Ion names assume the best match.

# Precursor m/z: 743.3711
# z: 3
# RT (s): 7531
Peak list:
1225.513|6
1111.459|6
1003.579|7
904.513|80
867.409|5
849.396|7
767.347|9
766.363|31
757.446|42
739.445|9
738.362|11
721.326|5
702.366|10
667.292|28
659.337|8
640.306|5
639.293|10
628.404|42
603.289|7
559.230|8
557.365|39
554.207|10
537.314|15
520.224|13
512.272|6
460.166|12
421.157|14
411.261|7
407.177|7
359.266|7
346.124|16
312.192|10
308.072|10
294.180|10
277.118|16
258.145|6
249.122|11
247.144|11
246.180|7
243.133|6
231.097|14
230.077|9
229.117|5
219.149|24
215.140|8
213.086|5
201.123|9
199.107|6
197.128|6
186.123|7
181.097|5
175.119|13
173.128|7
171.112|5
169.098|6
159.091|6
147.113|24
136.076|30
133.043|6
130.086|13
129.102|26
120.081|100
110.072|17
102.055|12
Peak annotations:
y1 +K 147.113
y2 +V 246.180
y3 +L 359.266
y5 +PT 557.365
y6 +A 628.404
y7 +E 757.446
y8 +F 904.513
y9 +V 1003.579
b2 +FV 247.144
b3 +C[Carbamidomethyl] 407.177
b4 +M[Oxidation] 554.207
b5 +L 667.292
b6 +V 766.363
b7 +T 867.409
b10 +EDN 1225.513
y1-H2O 129.102
y1-NH3 130.086
b6-CH4SO 702.366
b7-H2O 849.396
a2 219.149
a6 738.362
internal-AP 169.098
internal-PT-CO 171.112
internal-VT-CO 173.128
internal-PT-H2O 181.097
internal-TL-H2O 197.128
internal-PT 199.107
internal-VT 201.123
internal-TE-H2O 213.086
internal-TL 215.140
internal-DN 230.077
internal-TE 231.097
internal-FE-CO 249.122
internal-FE 277.118
internal-PTL-H2O 294.180
internal-C[Carbamidomethyl]M[Oxidation] 308.072
internal-PTL 312.192
internal-TED 346.124
internal-PTLV 411.261
internal-C[Carbamidomethyl]M[Oxidation]L 421.157
internal-TEDN 460.166
internal-VC[Carbamidomethyl]M[Oxidation]L 520.224
E immonium 102.055
F immonium 120.081
C(cam) immonium 133.043
Rank 1: FVC[Carbamidomethyl]M[Oxidation]LVTEDNVFEAPTLVK
Certainty: confident
Could also be: nothing close
Modified residues: carbamidomethylation on C3 and oxidation on M4
Precursor error: +0.4 ppm
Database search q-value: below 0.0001
Source protein: CD166 antigen (Alcam, Q61490)
Location: 111-129
Stretches of unproven order: F1-V2, E8-N10, P15-T16

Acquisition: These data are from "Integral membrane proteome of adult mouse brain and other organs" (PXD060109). The sample was prepared from Mus musculus. The sample: genotype: wild type; material: lung; extract: integral membrane fraction (carbonate-extracted); time: adult. Cleavage enzyme: trypsin.